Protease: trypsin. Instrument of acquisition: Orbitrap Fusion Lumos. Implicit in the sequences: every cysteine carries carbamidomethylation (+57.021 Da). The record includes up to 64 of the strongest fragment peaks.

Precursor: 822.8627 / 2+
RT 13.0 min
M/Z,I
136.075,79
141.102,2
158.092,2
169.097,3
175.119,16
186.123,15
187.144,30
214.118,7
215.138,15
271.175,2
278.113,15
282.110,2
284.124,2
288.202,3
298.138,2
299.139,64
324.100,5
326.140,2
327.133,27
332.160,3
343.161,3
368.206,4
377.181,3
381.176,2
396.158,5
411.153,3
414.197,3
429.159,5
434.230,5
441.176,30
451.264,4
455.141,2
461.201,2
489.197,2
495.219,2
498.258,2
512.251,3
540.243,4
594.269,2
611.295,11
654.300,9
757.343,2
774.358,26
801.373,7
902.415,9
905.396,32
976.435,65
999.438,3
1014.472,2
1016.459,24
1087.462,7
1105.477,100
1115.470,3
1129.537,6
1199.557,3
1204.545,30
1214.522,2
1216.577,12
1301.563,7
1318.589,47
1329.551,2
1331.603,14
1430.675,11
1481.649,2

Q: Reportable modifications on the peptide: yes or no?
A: Modifications to report: none.

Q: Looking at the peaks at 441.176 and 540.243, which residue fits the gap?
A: The peaks are 99.067 apart, matching valine (V) with residue mass 99.068.

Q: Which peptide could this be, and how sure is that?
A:
#1 YYNVEAMYCYLR (99%)

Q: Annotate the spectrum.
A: y1+ = 175.119 | y2+ = 288.202 | y3+ = 451.264 | y4+ = 611.295 | y5+ = 774.358 | y6+ = 905.396 | y7+ = 976.435 | y8+ = 1105.477 | y9+ = 1204.545 | y10+ = 1318.589 | y11+ = 1481.649 | b2+ = 327.133 | b3+ = 441.176 | b4+ = 540.243 | y1-NH3+ = 158.092 | y2-NH3+ = 271.175 | y4-NH3+ = 594.269 | y8-H2O+ = 1087.462 | y10-NH3+ = 1301.563 | a2+ = 299.139 | a4+ = 512.251 | int NV-CO = 186.123 | int NV = 214.118 | int YN = 278.113 | int YC = 324.100 | int NVE = 343.161 | int YNV = 377.181 | int NVEA = 414.197 | int MYC = 455.141 | Y immonium = 136.075